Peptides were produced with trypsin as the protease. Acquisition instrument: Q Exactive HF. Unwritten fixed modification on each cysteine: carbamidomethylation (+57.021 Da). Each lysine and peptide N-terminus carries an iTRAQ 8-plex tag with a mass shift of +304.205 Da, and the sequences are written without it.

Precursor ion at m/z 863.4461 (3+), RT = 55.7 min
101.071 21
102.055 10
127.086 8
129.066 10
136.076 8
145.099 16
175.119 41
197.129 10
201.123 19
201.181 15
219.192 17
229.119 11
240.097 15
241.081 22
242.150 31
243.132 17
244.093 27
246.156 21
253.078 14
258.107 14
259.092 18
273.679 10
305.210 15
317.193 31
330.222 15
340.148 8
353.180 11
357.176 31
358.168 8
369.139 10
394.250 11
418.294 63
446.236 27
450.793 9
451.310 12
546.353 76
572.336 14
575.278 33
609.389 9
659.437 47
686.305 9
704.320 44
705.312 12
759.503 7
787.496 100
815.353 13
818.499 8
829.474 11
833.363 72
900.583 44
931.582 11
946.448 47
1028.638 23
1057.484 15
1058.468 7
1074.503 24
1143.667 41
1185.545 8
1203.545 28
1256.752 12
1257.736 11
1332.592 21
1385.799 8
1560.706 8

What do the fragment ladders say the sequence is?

For precursor m/z 863.4461 and charge 3+: neutral mass 2587.316 Da.

Reading from the C-terminal end, the y series starts at water plus a proton (19.018):
y1 175.119: +156.101 = R
y2 246.156: +71.037 = A
y3 317.193: +71.037 = A
y4 446.236: +129.043 = E
y5 575.278: +129.042 = E
y6 704.320: +129.042 = E
y7 833.363: +129.043 = E
y8 946.448: +113.085 = L/I
y9 1074.503: +128.055 = Q
y10 1203.545: +129.042 = E
y11 1332.592: +129.047 = E
y13 1560.706: +228.114 = a gap consistent with D + L/I, or E + V
End of the y ladder to MH+: 1027.62 = a gap, not read here

Take a proton (1.007) as the start and read the b series from the N-terminus:
b1 418.294: +417.287 = L/I with the terminal +304.21
b2 546.353: +128.059 = Q
b3 659.437: +113.084 = L/I
b4 787.496: +128.059 = Q
b5 900.583: +113.087 = L/I
b6 1028.638: +128.055 = Q
b7 1143.667: +115.029 = D
b8 1256.752: +113.085 = L/I
b9 1385.799: +129.047 = E

The matched peptide is LQLQIQDLEEQLEEEEAAR, calculated mass 2587.328 Da. These steps cannot tell L from I.

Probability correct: 0.99
Labelled peaks:
immonium Q 101.07
immonium E 102.06
y1 175.12
DL-CO internal 201.12
DL internal 229.12
EQ-H2O internal 240.10
EE-H2O internal 241.08
QL internal 242.15
LE internal 243.13
QD internal 244.09
y2 246.16
EQ internal 258.11
EE internal 259.09
y3 317.19
IQD internal 357.18
b1 418.29
y4 446.24
b2 546.35
y5 575.28
b3 659.44
y6-H2O 686.31
y6 704.32
a4 759.50
b4 787.50
y7-H2O 815.35
y7 833.36
b5 900.58
y8 946.45
b6 1028.64
y9-NH3 1057.48
y9 1074.50
b7 1143.67
y10-H2O 1185.55
y10 1203.55
b8 1256.75
y11 1332.59
b9 1385.80
y13 1560.71